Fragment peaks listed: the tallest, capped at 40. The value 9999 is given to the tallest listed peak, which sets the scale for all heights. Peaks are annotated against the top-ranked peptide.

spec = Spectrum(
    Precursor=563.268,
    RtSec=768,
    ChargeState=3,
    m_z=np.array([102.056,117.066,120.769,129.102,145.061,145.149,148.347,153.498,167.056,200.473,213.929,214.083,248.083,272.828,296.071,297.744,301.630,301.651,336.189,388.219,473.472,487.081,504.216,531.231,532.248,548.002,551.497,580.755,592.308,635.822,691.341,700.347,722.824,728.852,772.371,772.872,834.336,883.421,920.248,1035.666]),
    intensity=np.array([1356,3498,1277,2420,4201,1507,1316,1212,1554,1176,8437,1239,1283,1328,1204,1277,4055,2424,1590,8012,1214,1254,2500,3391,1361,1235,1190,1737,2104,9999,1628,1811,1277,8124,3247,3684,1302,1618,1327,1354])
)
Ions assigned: 388.219: y(4); 336.189: y(7)^2 +P(ox)GL; 592.308: y(12)^2; 635.822: y(13)^2 +S; 700.347: y(14)^2 +E; 728.852: y(15)^2 +G; 772.371: y(16)^2 +S; 145.061: b(2) +GS; 129.102: y(1)-H2O; 691.341: y(14)-H2O^2; 214.083: b(3)-H2O; 117.066: a(2); 102.056: immonium E; 772.872: y(16)^2 13C
Sequences that fit:
1) GSSGESGRP(ox)GEP(ox)GLP(ox)GAK (0.35)

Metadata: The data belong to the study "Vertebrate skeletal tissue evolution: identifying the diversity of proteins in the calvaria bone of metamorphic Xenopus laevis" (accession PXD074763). The specimen is from Xenopus laevis. Sample details: material: calvaria bone (frontoparietal); time: stage NF60 (metamorphic tadpole). Digestion of the proteins employed trypsin. MS/MS on Q Exactive HF-X, fragmentation by HCD.